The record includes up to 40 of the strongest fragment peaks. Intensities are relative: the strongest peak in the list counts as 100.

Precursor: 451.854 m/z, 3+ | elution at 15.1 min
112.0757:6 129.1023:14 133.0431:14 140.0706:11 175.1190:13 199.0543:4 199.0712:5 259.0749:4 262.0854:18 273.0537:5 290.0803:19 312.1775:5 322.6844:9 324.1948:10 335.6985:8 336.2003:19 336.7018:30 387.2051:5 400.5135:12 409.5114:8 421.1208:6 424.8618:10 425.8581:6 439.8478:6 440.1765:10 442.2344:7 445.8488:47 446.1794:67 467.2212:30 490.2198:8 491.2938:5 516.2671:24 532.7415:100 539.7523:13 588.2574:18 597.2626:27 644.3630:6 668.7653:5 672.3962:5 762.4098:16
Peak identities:
m/z 175.1190: y1 +R
m/z 312.1775: y2 +H
m/z 516.2671: y4 +GF
m/z 644.3630: y5 +K
m/z 322.6844: y5²⁺
m/z 387.2051: y6²⁺ +E
m/z 467.2212: y7²⁺ +C[Carbamidomethyl]
m/z 532.7415: y8²⁺ +M
m/z 597.2626: y9²⁺ +E
m/z 290.0803: b2 +C[Carbamidomethyl]E
m/z 421.1208: b3 +M
m/z 588.2574: y9-H2O²⁺
m/z 133.0431: a1
m/z 262.0854: a2
m/z 445.8488: parent-H2O³⁺
m/z 446.1794: parent-NH3³⁺
Leading candidate: C[Carbamidomethyl]EMC[Carbamidomethyl]EKGFHR
Confidence: firm, 99%
Formula: C54H84N18O17S3; Backbone bonds with an ion: 8 of 9; Precursor neutral mass: 1352.540 Da

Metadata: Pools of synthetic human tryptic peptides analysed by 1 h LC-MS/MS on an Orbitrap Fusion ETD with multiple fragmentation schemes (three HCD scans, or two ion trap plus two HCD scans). Recorded for this sample: run type: standard. The spectra were recorded with HCD fragmentation. These are synthetic peptides, not a digest.